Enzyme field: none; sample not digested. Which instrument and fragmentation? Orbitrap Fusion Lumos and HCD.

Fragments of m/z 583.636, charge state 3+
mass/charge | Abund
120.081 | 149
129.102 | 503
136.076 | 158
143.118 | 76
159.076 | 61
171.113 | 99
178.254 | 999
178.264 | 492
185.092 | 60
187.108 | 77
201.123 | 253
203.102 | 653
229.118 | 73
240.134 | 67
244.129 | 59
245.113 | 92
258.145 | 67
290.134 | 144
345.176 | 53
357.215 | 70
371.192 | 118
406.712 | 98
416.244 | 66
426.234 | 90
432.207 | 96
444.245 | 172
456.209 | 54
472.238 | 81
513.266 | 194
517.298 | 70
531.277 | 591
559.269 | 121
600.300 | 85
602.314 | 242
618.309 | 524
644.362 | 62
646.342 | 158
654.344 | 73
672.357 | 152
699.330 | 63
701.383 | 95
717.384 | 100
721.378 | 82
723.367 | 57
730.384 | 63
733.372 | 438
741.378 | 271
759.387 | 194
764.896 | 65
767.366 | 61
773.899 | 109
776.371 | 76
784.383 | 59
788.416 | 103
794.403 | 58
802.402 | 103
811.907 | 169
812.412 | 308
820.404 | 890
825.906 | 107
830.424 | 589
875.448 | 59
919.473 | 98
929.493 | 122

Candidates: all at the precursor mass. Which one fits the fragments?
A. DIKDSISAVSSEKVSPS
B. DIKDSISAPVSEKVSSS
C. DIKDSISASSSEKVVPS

DIKDSISAVSSEKVSPS, candidate A.

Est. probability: 0.99
Peak labels: {"y2": 203.10, "y3": 290.13, "y5": 517.30, "y6": 646.34, "y7": 733.37, "y8": 820.40, "y9": 919.47, "b2": 229.12, "b3": 357.22, "b4": 472.24, "b5": 559.27, "b6": 672.36, "b7": 759.39, "b8": 830.42, "b9": 929.49, "b14^2": 730.38, "b15^2": 773.90, "y2-H2O": 185.09, "y4-H2O": 371.19, "b6-H2O": 654.34, "b7-H2O": 741.38, "b8-H2O": 812.41, "b8-H2O^2": 406.71, "b14-H2O^2": 721.38, "b15-H2O^2": 764.90, "a2": 201.12, "a4": 444.25, "a5": 531.28, "a6": 644.36, "internal AV-CO": 143.12, "internal SA": 159.08, "internal AV": 171.11, "internal VS": 187.11, "internal EK-H2O": 240.13, "internal KD": 244.13, "internal EK": 258.15, "internal SEK": 345.18, "internal SSEK": 432.21}